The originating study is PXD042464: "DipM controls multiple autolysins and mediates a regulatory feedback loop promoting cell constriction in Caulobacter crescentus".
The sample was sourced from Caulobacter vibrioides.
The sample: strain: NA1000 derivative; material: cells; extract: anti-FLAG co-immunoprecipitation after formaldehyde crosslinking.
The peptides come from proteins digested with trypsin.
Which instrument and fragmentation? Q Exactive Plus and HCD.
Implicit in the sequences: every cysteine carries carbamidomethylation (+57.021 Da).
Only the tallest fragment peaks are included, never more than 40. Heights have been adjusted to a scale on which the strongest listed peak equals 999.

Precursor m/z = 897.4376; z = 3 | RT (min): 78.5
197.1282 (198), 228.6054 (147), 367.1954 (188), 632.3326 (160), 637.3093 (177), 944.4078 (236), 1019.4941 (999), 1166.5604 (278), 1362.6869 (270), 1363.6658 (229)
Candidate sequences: {"VSTDEDTPVPSVTPVFPVADWFER": 0.60, "something unlisted": 0.40}
Precursor neutral mass: 2689.291 Da
Peak labels:
  637.3093 y4
  1019.4941 y8
  1166.5604 y9
  1362.6869 y11
  197.1282 internal PV